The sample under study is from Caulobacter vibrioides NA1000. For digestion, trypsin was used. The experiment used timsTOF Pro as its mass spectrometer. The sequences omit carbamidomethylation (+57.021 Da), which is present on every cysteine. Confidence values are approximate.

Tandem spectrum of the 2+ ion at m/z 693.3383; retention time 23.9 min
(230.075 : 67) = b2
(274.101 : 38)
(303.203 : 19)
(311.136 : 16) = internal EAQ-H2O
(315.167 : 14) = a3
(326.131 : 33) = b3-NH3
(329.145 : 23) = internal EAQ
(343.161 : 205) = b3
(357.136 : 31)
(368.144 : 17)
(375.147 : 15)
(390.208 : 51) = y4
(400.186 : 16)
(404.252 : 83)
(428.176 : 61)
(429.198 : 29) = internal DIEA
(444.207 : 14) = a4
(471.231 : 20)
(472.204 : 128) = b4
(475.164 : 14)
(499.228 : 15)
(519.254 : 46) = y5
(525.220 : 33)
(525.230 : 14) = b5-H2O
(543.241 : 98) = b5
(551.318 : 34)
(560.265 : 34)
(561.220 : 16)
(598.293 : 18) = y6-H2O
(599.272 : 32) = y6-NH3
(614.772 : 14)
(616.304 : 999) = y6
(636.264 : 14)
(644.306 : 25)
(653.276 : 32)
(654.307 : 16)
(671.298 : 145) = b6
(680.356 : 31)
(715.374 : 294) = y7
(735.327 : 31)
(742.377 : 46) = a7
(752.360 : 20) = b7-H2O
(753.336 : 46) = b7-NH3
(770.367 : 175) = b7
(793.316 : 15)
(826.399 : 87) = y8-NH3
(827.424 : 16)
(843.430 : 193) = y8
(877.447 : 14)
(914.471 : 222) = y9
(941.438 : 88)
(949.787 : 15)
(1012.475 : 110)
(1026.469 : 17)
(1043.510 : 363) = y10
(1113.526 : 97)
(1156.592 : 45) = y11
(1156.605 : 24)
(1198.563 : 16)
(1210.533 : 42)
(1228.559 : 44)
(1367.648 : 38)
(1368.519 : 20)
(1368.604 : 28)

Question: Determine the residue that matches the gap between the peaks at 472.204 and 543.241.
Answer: Subtraction gives 71.037, which matches the residue mass of alanine (A) (71.037).

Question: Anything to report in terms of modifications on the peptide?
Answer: None to report.

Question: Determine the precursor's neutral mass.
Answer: With 1.00728 as the proton mass, (m/z − 1.00728) × 2 = 1384.662 Da.

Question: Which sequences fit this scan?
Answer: NDIEAQVPEGTGR - very strong
Another precursor seems to contribute: SADTANM[Oxidation]EFTVGK, charge 2, m/z 693.82; its peaks: 274.101 = b3 | 303.203 = y3 | 375.147 = b4 | 404.252 = y4 | 551.318 = y5 | 680.356 = y6 | 941.438 = y8 | 1012.475 = y9 | 1113.526 = y10